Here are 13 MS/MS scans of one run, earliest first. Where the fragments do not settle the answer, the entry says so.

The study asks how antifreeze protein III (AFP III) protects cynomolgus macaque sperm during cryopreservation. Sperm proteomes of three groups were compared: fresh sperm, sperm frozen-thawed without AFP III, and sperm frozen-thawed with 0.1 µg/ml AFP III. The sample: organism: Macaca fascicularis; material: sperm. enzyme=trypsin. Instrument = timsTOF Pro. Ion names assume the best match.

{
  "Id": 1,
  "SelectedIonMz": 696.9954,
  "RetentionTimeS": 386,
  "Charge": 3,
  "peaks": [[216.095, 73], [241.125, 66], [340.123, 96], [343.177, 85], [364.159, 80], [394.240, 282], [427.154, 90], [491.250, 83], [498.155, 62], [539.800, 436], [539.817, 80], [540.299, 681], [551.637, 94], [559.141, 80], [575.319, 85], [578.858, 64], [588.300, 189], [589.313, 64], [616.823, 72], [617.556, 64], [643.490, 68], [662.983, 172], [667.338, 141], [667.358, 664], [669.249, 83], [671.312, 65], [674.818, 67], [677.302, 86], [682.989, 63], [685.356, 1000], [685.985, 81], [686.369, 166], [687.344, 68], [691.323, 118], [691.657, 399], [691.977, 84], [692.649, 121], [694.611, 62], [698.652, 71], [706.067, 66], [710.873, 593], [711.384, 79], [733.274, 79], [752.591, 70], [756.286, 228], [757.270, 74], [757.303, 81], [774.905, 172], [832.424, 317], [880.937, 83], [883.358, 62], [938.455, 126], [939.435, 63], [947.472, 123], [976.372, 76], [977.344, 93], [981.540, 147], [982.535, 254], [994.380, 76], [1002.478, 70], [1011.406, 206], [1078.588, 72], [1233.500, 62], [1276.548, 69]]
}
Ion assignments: [(216.10, "b2"), (340.12, "internal NN(-17.03)Q"), (343.18, "y6(2+)"), (394.24, "internal PPAK"), (427.15, "b4-NH3"), (491.25, "y4"), (539.80, "y10(2+)"), (575.32, "y11(2+)"), (588.30, "y5"), (667.34, "y6-H2O"), (667.36, "y13(2+)"), (669.25, "b6"), (685.36, "y6"), (691.32, "prec-NH3(3+)"), (710.87, "y14(2+)"), (756.29, "b7"), (774.91, "y15(2+)"), (981.54, "y9"), (994.38, "b10-NH3"), (1011.41, "b10"), (1078.59, "y10"), (1276.55, "b13")]
Peptide: NTNNN(-17.03)QSPSAPPAKPPSTQR
Confidence in the match: 25%
Alternatives: NTN(-17.03)NNQSPSAPPAKPPSTQR, probability 20%; NTNN(-17.03)NQSPSAPPAKPPSTQR, probability 20%; something unlisted, probability 35%
The site of the modification is ambiguous.

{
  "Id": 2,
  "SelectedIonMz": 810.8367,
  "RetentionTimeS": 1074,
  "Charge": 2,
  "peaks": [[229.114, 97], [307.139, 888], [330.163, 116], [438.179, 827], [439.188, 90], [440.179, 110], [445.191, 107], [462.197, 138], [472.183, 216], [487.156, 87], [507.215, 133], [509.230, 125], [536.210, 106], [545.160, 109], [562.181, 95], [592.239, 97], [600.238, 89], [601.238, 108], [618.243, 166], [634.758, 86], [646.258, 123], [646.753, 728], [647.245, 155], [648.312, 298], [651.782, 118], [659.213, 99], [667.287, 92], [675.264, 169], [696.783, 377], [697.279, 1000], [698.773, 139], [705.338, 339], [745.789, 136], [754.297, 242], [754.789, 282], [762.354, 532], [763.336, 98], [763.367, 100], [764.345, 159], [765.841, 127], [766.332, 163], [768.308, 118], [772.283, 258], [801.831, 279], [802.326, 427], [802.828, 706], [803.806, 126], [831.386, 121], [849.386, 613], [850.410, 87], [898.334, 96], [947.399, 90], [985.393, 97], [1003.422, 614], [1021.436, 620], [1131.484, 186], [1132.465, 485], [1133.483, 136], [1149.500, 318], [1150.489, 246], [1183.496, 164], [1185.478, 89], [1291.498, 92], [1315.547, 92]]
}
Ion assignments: [(229.11, "b2"), (307.14, "y2"), (330.16, "b3"), (438.18, "y3"), (472.18, "b4-H2O"), (600.24, "b5-H2O"), (618.24, "b5"), (646.26, "y12(2+)"), (648.31, "y5"), (675.26, "b6"), (696.78, "y13(2+)"), (705.34, "y6"), (745.79, "y14-NH3(2+)"), (754.30, "y14(2+)"), (762.35, "y7"), (772.28, "b7"), (801.83, "prec-H2O(2+)"), (802.33, "prec-NH3(2+)"), (802.83, "prec-NH3(2+) 13C"), (831.39, "y8-H2O"), (849.39, "y8"), (898.33, "b9-H2O"), (985.39, "y10-H2O"), (1003.42, "y10"), (1131.48, "y11"), (1183.50, "b12"), (1291.50, "y12")]
Peptide: IDTC(+57.02)QGD(-18.01)SGGPLMC(+57.02)K
Confidence in the match: 75%
Alternatives: IDT(-18.01)C(+57.02)QGDSGGPLMC(+57.02)K, probability 10%; something unlisted, probability 15%
The site of the modification is ambiguous.

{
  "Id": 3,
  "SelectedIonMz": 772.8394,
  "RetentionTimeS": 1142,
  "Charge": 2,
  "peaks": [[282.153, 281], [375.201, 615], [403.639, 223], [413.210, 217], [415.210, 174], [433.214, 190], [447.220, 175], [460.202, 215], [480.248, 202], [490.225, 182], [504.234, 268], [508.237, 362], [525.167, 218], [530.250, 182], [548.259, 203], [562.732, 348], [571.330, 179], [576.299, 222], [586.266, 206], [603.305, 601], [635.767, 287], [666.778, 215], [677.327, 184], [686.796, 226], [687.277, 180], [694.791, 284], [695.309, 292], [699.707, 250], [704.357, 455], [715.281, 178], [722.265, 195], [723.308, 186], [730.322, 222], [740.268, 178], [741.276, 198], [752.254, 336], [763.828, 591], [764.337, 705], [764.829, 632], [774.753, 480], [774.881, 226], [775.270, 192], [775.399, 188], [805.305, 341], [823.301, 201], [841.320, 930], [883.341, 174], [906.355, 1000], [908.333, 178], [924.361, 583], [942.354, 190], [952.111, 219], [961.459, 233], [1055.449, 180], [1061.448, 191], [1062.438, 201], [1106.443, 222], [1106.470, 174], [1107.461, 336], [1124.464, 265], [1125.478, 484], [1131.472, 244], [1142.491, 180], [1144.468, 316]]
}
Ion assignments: [(447.22, "internal YSLT(-18.01)"), (490.23, "b5-H2O"), (508.24, "b5"), (562.73, "y10(2+)"), (603.31, "b6-H2O"), (635.77, "y11-NH3(2+)"), (694.79, "y12(2+)"), (704.36, "b7"), (722.27, "y6-H2O"), (740.27, "y6"), (763.83, "prec-H2O(2+)"), (764.34, "prec-NH3(2+)"), (823.30, "y7-H2O"), (841.32, "y7"), (906.36, "y8-H2O"), (924.36, "y8"), (1106.47, "y10-H2O"), (1107.46, "y10-NH3"), (1124.46, "y10")]
Peptide: GVTYSLT(-18.01)TTC(+57.02)C(+57.02)SGR
Confidence in the match: 20%
Alternatives: GVTYS(-18.01)LTTTC(+57.02)C(+57.02)SGR, probability 5%; GVT(-18.01)YSLTTTC(+57.02)C(+57.02)SGR, probability 5%; something unlisted, probability 70%
The site of the modification is ambiguous.

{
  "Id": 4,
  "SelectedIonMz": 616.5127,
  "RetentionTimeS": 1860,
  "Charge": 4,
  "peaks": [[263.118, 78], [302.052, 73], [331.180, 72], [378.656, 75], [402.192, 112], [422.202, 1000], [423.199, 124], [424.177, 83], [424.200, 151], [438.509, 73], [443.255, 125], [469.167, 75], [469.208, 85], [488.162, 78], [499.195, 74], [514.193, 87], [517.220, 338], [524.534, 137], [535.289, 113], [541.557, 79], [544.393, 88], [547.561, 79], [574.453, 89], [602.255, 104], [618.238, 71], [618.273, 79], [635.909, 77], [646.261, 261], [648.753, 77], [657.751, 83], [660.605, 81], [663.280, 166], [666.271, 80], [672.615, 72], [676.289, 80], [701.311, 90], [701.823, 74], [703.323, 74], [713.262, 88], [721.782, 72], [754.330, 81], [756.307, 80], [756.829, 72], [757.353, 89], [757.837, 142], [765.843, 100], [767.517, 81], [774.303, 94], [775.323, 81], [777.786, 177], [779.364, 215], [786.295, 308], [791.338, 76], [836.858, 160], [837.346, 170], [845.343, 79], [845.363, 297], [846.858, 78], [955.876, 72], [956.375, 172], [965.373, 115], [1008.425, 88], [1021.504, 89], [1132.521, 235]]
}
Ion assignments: [(378.66, "b7-H2O(2+)"), (422.20, "y4"), (517.22, "b5"), (524.53, "b13(3+)"), (535.29, "y5"), (646.26, "b6"), (648.75, "b11-H2O(2+)"), (657.75, "b11(2+)"), (701.31, "y12(2+)"), (713.26, "b12-NH3(2+)"), (721.78, "b12(2+)"), (754.33, "y19(3+)"), (756.31, "b7-H2O"), (756.83, "y13-NH3(2+)"), (777.79, "b13-NH3(2+)"), (779.36, "y7"), (786.30, "b13(2+)"), (836.86, "y14-NH3(2+)"), (845.36, "y14(2+)"), (955.88, "b16-H2O(2+)"), (956.38, "b16-NH3(2+)"), (1021.50, "y9"), (1132.52, "y10-NH3")]
Peptide: SDKGEEQC(+57.02)QDHQELD(-18.01)FISGMK
Confidence in the match: 85%
Alternatives: something unlisted, probability 15%
Cleavages seen: 11 of 20
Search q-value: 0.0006

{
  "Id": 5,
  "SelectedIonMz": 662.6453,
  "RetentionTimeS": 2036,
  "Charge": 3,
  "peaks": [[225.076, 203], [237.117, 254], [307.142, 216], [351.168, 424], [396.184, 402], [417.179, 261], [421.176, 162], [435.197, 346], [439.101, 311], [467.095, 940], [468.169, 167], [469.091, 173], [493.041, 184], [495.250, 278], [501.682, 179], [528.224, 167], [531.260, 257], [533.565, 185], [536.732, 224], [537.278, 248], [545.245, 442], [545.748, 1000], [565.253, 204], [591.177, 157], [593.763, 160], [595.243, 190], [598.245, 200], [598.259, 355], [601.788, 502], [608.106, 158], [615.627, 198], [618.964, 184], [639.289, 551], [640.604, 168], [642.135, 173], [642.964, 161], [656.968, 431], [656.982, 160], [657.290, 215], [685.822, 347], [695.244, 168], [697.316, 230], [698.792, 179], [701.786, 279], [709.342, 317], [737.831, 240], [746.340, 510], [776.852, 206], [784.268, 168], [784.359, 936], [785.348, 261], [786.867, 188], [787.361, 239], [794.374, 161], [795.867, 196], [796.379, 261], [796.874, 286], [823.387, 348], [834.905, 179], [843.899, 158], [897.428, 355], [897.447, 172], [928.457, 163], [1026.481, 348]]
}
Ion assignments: [(307.14, "y2"), (396.18, "b4"), (435.20, "y3"), (495.25, "b5"), (536.73, "b10-NH3(2+)"), (545.25, "b10(2+)"), (598.26, "y4"), (601.79, "b11(2+)"), (639.29, "y10(2+)"), (656.97, "prec-NH3(3+)"), (709.34, "b7"), (737.83, "y12-NH3(2+)"), (746.34, "y12(2+)"), (784.36, "y6"), (786.87, "y13-H2O(2+)"), (787.36, "y13-NH3(2+)"), (795.87, "y13(2+)"), (823.39, "b8"), (843.90, "y14-NH3(2+)"), (897.45, "y7"), (1026.48, "y8")]
Peptide: N(-17.03)GQLVVDNHEISVYQC(+57.02)K
Confidence in the match: 40%
Alternatives: NGQ(-17.03)LVVDNHEISVYQC(+57.02)K, probability 25%; something unlisted, probability 35%
The site of the modification is ambiguous.

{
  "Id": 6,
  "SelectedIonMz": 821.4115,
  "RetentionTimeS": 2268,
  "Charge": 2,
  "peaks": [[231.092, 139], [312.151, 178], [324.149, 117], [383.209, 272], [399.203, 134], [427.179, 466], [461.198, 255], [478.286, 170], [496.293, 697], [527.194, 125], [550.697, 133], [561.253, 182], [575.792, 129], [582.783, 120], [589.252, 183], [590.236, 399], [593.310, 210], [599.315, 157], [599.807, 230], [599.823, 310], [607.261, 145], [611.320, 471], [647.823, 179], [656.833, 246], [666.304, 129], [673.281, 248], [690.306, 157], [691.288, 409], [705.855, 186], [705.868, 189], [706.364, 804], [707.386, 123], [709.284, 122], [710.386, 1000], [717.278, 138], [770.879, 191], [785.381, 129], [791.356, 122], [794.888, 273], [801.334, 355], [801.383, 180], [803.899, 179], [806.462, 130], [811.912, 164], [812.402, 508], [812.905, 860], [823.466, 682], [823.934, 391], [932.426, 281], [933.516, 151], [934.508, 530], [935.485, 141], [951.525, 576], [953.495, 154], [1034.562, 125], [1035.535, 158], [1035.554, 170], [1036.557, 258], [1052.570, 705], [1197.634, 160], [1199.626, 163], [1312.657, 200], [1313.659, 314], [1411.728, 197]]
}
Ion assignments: [(231.09, "b2"), (312.15, "b3-H2O"), (383.21, "y3"), (427.18, "b4"), (461.20, "internal VN(-17.03)YT"), (478.29, "y4-H2O"), (496.29, "y4"), (590.24, "b5"), (593.31, "y5-H2O"), (599.32, "y10-H2O(2+)"), (599.81, "y10-NH3(2+)"), (611.32, "y5"), (647.82, "y11-H2O(2+)"), (656.83, "y11(2+)"), (673.28, "b6-H2O"), (691.29, "b6"), (706.36, "y12(2+)"), (710.39, "y6"), (770.88, "y13(2+)"), (801.33, "b7-H2O"), (812.40, "prec-H2O(2+)"), (812.91, "prec-NH3(2+)"), (823.47, "y7"), (932.43, "b8"), (933.52, "y8-H2O"), (934.51, "y8-NH3"), (951.53, "y8"), (1034.56, "y9-H2O"), (1035.55, "y9-NH3"), (1052.57, "y9"), (1197.63, "y10-H2O"), (1312.66, "y11"), (1313.66, "y11 13C"), (1411.73, "y12")]
Peptide: TEVN(-17.03)YTQLVDLHAR
Confidence in the match: 70%
Alternatives: something unlisted, probability 30%

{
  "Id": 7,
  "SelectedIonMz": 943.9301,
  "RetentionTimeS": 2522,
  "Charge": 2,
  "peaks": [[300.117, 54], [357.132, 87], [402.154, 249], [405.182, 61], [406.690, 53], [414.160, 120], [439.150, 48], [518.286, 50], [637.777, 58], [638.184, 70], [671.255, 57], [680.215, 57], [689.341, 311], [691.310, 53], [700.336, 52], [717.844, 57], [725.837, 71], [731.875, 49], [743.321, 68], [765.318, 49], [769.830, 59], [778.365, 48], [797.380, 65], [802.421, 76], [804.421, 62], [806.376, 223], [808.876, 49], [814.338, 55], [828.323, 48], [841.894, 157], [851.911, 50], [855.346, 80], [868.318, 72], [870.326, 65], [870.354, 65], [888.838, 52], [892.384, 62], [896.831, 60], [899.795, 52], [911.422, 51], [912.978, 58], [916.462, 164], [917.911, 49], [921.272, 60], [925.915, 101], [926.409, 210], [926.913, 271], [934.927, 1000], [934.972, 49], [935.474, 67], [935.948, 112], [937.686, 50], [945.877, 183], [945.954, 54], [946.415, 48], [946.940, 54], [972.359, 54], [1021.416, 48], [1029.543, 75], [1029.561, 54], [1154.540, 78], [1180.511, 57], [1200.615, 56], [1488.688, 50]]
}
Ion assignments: [(402.15, "b5"), (518.29, "y4"), (689.34, "y6"), (700.34, "y13-NH3(2+)"), (778.37, "y15-NH3(2+)"), (802.42, "y7"), (806.38, "y16-H2O(2+)"), (841.89, "y17-H2O(2+)"), (916.46, "y8"), (934.93, "prec-H2O(2+)"), (1029.56, "y9"), (1180.51, "b13-H2O"), (1200.62, "y11")]
Peptide: DAAGSS(-18.01)SEGNLNLGNLEEK
Confidence in the match: 10%
Alternatives: DAAGSSS(-18.01)EGNLNLGNLEEK, probability 10%; DAAGSSSE(-18.01)GNLNLGNLEEK, probability 10%; something unlisted, probability 70%
The site of the modification is ambiguous.

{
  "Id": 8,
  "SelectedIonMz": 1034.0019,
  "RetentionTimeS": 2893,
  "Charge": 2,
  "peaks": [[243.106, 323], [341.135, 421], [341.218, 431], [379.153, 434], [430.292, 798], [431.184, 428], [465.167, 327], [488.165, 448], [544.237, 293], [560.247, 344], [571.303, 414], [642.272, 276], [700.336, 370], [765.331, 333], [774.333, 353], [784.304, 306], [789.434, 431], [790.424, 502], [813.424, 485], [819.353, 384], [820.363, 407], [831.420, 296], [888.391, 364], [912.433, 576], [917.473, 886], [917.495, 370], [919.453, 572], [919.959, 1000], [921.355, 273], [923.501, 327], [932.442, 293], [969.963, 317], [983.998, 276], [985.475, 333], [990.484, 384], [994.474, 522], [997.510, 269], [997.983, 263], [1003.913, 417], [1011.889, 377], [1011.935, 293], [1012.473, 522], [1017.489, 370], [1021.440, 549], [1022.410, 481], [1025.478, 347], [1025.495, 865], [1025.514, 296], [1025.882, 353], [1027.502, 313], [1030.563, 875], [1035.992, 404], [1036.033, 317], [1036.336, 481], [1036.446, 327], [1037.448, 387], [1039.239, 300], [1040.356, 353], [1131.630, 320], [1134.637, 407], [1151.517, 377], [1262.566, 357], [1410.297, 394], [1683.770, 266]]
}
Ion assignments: [(430.29, "y4"), (431.18, "b5"), (642.27, "b7-H2O"), (789.43, "y7"), (917.50, "y8"), (919.45, "y17(2+)"), (919.96, "y17(2+) 13C"), (921.36, "b9-NH3"), (1025.50, "prec-NH3(2+)"), (1030.56, "y9"), (1037.45, "b10")]
Peptide: TQGGSQTN(+0.98)YVLQTEELVAK
Confidence in the match: 40%
Alternatives: TQGGSQ(+0.98)TNYVLQTEELVAK, probability 20%; something unlisted, probability 40%
The site of the modification is ambiguous.

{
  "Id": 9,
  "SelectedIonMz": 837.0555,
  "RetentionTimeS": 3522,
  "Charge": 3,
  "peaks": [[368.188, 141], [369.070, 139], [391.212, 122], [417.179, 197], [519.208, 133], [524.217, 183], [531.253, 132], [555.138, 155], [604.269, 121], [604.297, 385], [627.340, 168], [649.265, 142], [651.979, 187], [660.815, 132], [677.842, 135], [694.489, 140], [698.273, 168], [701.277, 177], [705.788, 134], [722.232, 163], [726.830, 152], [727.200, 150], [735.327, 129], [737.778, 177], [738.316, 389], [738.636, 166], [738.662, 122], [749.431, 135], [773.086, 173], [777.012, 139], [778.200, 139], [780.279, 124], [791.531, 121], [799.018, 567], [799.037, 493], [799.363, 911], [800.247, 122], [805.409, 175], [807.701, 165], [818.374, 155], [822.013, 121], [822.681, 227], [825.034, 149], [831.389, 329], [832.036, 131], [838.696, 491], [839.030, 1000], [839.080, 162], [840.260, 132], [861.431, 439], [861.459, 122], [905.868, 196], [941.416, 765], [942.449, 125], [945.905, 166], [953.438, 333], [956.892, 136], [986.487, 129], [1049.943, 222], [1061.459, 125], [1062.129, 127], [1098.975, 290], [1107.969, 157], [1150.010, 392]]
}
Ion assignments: none
Peptide: not identified

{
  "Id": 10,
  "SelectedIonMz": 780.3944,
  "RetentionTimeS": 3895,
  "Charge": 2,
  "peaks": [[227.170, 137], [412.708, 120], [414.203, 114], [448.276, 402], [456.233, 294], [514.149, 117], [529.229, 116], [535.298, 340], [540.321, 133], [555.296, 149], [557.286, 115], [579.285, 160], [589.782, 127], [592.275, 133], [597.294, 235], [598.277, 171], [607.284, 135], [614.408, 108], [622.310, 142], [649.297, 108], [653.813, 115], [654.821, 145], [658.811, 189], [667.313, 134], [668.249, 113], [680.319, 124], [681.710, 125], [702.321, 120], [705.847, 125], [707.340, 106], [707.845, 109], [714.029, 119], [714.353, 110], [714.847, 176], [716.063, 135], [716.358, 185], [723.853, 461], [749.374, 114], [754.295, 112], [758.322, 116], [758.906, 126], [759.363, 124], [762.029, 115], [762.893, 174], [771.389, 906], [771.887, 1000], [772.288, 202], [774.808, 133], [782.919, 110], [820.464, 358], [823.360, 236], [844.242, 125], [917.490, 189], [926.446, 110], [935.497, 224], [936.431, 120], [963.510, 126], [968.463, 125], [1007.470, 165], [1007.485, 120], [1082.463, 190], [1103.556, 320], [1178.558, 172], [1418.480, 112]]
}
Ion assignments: [(227.17, "b2"), (448.28, "y4"), (514.15, "internal DN(-17.03)WD"), (535.30, "y5"), (607.28, "b5-H2O"), (658.81, "y12-NH3(2+)"), (667.31, "y12(2+)"), (714.85, "y13-H2O(2+)"), (723.85, "y13(2+)"), (771.39, "prec-H2O(2+)"), (771.89, "prec-NH3(2+)"), (820.46, "y8"), (823.36, "b7-H2O"), (917.49, "y9-H2O"), (935.50, "y9"), (936.43, "b8-H2O"), (1007.49, "b9-H2O"), (1103.56, "y10-H2O")]
Peptide: LLDN(-17.03)WDTLASTLSK
Confidence in the match: 35%
Alternatives: something unlisted, probability 65%

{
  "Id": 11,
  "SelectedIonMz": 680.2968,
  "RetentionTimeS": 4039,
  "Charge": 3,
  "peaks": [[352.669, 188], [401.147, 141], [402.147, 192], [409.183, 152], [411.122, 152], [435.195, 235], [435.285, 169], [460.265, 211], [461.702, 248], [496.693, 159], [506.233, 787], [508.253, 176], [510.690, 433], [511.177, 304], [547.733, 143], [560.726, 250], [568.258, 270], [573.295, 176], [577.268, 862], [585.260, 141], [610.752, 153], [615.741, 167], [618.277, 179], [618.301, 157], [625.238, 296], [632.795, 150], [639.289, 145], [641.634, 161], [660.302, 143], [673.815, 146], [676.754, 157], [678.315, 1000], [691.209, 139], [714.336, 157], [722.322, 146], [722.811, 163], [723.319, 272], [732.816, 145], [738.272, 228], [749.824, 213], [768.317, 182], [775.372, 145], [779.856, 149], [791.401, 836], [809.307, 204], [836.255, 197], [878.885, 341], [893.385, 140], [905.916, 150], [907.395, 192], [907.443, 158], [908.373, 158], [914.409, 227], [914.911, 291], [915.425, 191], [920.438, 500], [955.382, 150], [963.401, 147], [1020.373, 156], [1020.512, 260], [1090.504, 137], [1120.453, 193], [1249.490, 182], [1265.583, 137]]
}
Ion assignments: [(435.20, "y3"), (461.70, "b9-H3PO4(2+)"), (506.23, "y4"), (510.69, "b9(2+)"), (577.27, "y5"), (585.26, "b6-H3PO4"), (615.74, "b11-H2O(2+)"), (660.30, "y6-H2O"), (678.32, "y6"), (714.34, "y13(2+)"), (722.32, "b7-H3PO4"), (779.86, "y14(2+)"), (791.40, "y7"), (878.89, "y16-H3PO4(2+)"), (914.41, "y17-H3PO4(2+)"), (914.91, "y17-H3PO4(2+) 13C"), (920.44, "y8"), (963.40, "y17(2+)"), (1020.37, "b9")]
Peptide: IAS(+79.97)EMAHEAVELTAAEMR
Confidence in the match: 95%
Alternatives: none close
Cleavages seen: 10 of 17
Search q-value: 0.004

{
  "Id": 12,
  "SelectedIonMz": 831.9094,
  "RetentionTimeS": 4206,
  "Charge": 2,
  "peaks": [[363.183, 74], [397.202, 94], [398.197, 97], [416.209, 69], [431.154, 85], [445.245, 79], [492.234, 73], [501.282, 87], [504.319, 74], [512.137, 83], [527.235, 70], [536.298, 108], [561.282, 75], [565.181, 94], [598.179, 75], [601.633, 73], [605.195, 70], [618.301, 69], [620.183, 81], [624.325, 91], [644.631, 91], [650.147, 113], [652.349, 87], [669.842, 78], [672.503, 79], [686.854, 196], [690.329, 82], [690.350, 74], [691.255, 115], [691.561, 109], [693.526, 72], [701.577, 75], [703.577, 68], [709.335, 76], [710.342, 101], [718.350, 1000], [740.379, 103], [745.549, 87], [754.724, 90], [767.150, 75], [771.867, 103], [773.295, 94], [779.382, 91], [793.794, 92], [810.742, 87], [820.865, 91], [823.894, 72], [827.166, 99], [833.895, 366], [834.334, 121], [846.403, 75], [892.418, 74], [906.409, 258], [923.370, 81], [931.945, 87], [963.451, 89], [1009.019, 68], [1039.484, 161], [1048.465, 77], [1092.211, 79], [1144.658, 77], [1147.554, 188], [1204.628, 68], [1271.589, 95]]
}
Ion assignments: [(397.20, "internal LPAD"), (445.25, "y4"), (624.33, "b6"), (709.34, "y13-H2O(2+)"), (718.35, "y13(2+)"), (892.42, "y8"), (1039.48, "y9")]
Peptide: NLPADLFNSVM(+15.99)NVGR
Confidence in the match: 70%
Alternatives: something unlisted, probability 30%

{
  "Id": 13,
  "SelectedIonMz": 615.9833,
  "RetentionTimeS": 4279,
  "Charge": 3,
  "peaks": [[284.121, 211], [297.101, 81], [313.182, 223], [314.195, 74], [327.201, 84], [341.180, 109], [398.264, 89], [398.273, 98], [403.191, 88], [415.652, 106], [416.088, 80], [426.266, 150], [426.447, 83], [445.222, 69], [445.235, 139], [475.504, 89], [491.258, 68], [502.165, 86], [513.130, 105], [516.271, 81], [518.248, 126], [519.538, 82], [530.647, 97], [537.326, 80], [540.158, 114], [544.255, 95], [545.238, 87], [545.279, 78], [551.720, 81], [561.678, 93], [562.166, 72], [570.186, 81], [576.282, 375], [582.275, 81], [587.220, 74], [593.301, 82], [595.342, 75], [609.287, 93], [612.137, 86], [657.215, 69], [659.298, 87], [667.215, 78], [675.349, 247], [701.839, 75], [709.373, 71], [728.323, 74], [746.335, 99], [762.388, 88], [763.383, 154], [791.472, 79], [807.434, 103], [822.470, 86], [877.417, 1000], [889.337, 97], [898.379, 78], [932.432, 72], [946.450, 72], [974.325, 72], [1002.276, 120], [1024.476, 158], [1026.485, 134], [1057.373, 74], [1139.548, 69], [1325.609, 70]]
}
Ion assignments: [(284.12, "internal PAD"), (313.18, "b3"), (327.20, "internal VNL"), (398.27, "a4"), (426.27, "b4"), (576.28, "y5"), (659.30, "internal PADLFN(+0.98)"), (675.35, "y6"), (701.84, "y13-H2O(2+)"), (709.37, "b7"), (762.39, "y7"), (822.47, "b8"), (877.42, "y8"), (1024.48, "y9")]
Peptide: VVNLPADLFN(+0.98)SVMNVGR
Confidence in the match: 90%
Alternatives: none close
Cleavages seen: 8 of 16
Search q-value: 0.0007